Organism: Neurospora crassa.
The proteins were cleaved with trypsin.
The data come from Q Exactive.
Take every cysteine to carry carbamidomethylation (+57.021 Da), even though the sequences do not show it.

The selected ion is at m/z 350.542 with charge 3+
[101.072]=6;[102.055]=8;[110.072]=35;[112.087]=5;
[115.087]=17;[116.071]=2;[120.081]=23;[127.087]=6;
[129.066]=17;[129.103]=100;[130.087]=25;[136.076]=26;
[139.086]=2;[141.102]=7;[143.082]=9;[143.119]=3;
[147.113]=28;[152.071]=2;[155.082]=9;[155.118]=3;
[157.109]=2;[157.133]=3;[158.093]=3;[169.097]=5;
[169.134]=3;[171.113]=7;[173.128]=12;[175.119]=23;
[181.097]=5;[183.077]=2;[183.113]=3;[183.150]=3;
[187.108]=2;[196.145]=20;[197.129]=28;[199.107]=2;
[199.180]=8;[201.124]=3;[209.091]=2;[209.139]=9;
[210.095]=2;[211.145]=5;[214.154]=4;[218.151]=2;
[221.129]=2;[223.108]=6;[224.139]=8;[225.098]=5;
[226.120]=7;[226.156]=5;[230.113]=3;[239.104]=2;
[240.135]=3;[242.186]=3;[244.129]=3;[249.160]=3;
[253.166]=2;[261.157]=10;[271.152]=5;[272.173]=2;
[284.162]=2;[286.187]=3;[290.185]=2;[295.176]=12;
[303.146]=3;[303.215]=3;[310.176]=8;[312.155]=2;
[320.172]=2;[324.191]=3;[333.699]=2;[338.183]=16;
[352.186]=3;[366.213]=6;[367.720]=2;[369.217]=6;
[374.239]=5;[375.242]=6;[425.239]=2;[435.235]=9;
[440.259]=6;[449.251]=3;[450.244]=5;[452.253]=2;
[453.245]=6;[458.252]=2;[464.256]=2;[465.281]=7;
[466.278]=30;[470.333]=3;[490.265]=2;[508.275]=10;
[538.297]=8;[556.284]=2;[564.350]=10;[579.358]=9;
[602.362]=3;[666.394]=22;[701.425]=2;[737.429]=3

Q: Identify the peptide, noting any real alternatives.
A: QIAASIYRK
Probability: 0.99
Alternative assignments: -

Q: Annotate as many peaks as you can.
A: 101.07 -> a1, 112.09 -> imm(R-NH3), 129.10 -> y1-H2O, 130.09 -> y1-NH3, 136.08 -> imm(Y), 147.11 -> y1, 214.15 -> a2, 224.14 -> b2-H2O, 230.11 -> internal AAS, 286.19 -> y2-NH3, 290.19 -> y4^2, 295.18 -> b3-H2O, 303.22 -> y2, 333.70 -> y5^2, 366.21 -> b4-H2O, 369.22 -> y6^2, 449.25 -> y3-NH3, 452.25 -> b8^2, 453.25 -> b5-H2O, 466.28 -> y3, 579.36 -> y4, 666.39 -> y5, 737.43 -> y6

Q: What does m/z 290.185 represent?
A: The peak at m/z 290.185 is y4^2: the last 4 residues (IYRK), charge 2+.

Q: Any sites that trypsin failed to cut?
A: No cut occurred after R8, so the count is 1.

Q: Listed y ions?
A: y1, y2, y3, y4, y5 and y6.

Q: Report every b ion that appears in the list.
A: b8.